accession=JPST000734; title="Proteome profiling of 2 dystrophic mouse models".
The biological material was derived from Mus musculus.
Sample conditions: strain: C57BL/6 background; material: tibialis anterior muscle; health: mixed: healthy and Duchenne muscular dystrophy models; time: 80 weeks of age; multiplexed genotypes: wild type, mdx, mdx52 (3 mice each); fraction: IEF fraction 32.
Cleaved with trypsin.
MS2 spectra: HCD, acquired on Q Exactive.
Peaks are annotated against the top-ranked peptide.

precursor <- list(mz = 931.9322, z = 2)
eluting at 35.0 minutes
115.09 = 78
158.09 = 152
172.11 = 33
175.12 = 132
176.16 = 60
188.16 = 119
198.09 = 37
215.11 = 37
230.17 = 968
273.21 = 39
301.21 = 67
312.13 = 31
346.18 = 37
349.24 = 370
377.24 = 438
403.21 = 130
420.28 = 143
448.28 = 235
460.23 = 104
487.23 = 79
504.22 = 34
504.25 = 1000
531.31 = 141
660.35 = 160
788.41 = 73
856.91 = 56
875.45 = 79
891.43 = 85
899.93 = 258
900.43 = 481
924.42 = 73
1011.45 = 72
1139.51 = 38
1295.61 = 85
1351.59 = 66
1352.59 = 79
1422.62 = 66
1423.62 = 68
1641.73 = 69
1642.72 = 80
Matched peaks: 158.09 y(1)-NH3 | 175.12 y(1) | 215.11 y(2)-NH3 | 230.17 intact tag | 346.18 y(4) | 349.24 a(1) | 377.24 b(1) | 403.21 y(5) | 420.28 a(2) | 448.28 b(2) | 487.23 y(6)-NH3 | 504.25 y(6) | 531.31 b(3)-CH4SO | 660.35 b(4)-CH4SO | 788.41 b(5)-CH4SO | 875.45 b(6)-CH4SO | 899.93 precursor-CH4SO++ | 900.43 precursor-CH4SO++ M+1 | 924.42 y(10) | 1011.45 y(11) | 1139.51 y(12) | 1295.61 b(10)-CH4SO | 1351.59 y(14)-CH4SO | 1352.59 y(14)-CH4SO M+1 | 1422.62 y(15)-CH4SO | 1423.62 y(15)-CH4SO M+1
Possible peptides: {"(+229.16)-FAM(+15.99)EQSFSADTGGGGR": "99%"}
Modified residues: a TMT 6/10/11-plex tag on the N-terminus and oxidation on M3
Bonds covered: 9 of 15
Protein's organism: Mus musculus